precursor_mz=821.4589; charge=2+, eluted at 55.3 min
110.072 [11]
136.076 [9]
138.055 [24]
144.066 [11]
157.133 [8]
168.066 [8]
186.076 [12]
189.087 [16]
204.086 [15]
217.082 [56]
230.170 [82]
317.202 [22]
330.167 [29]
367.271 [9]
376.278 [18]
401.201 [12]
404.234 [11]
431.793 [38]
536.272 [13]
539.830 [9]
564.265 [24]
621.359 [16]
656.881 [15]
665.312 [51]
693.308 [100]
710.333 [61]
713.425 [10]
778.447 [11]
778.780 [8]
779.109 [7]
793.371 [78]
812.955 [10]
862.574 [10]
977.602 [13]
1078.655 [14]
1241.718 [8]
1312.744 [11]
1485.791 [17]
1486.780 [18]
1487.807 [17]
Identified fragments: {"y1 +K(+229.16)": 376.28, "y3 +EK(+229.16)": 862.57, "y4 +D": 977.60, "y5 +T": 1078.66, "y5^2": 539.83, "y6 +Y": 1241.72, "y6^2": 621.36, "y7 +A": 1312.74, "y7^2": 656.88, "y8^2 +I": 713.43, "b2 +SE": 217.08, "b3 +I": 330.17, "b4 +A": 401.20, "b5 +Y": 564.27, "b6 +T": 665.31, "a2": 189.09, "a5": 536.27, "parent-NH3^2": 812.96, "Imm-Y": 136.08, "cleaved tag": 230.17}
Top candidate: SEIAYTDEK(+229.16)K(+229.16)
Probability: 99%
Mods: a TMT 6/10/11-plex tag on K9 and a TMT 6/10/11-plex tag on K10
Formula: C67[13C]8H122N14[15N]2O24
Monoisotopic mass: 1640.9027 Da
Error: +0.3 ppm
Matched intensity: 47%
Bond coverage: 7 of 9
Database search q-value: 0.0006
Measured neutral mass: 1640.903 Da
Order not fixed by the main ion series: S1-E2, E8-K9

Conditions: Sampled organism(s): Canis lupus familiaris. Conditions of this sample: material: cerebrospinal fluid. Protease for the digest: trypsin. Run on Q Exactive Plus.